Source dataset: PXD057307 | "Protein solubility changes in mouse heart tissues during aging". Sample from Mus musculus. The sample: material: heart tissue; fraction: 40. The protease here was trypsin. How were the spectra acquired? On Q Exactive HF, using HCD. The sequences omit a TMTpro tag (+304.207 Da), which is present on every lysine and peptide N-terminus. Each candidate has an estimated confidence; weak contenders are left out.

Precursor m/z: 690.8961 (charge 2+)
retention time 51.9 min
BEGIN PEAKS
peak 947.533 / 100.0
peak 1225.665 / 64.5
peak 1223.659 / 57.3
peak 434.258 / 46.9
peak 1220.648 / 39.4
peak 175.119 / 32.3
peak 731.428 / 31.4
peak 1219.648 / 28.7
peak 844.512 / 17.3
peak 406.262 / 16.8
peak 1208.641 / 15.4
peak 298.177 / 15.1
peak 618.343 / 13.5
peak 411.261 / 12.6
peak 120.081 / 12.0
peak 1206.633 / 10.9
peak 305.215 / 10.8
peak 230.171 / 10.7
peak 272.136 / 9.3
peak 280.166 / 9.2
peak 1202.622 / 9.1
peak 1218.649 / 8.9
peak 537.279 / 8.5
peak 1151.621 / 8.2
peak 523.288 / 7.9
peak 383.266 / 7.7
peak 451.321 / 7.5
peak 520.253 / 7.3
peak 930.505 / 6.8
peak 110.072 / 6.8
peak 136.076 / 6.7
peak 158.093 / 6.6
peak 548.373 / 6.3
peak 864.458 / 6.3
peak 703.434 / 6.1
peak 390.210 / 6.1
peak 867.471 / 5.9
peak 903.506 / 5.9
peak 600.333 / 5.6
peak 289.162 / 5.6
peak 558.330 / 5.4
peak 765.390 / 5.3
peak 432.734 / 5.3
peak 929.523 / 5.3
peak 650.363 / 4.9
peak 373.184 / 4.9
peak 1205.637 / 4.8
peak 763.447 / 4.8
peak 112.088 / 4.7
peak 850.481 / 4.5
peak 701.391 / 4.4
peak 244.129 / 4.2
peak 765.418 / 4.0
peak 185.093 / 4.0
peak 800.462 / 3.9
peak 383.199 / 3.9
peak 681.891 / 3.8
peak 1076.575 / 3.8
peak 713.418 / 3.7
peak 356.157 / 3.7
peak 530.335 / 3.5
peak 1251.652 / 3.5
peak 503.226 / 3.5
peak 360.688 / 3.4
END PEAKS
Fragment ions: 175.12 (y1 +R) | 289.16 (y2 +N) | 390.21 (y3 +T) | 537.28 (y4 +F) | 650.36 (y5 +I) | 763.45 (y6 +L) | 850.48 (y7 +S) | 947.53 (y8 +P) | 434.26 (b1 +E) | 618.34 (b3 +PS) | 731.43 (b4 +L) | 844.51 (b5 +I) | 158.09 (y1-NH3) | 272.14 (y2-NH3) | 373.18 (y3-NH3) | 520.25 (y4-NH3) | 929.52 (y8-H2O) | 930.51 (y8-NH3) | 600.33 (b3-H2O) | 713.42 (b4-H2O) | 406.26 (a1) | 703.43 (a4) | 681.89 (parent-H2O^2) | 185.09 (internal-PS) | 280.17 (internal-PSL-H2O) | 298.18 (internal-PSL) | 411.26 (internal-PSLI) | 558.33 (internal-PSLIF) | 112.09 (imm R-NH3) | 120.08 (imm F) | 305.22 (whole tag)
Putative IDs:
  EPSLIFTNR (confidence 99%)
Molecular formula: C56[13C]7H102N14[15N]2O18
Calculated monoisotopic mass: 1379.7734 Da
Intensity explained: 53%
Bonds covered: 8 of 8
Source protein: Very low-density lipoprotein receptor (Vldlr, P98156)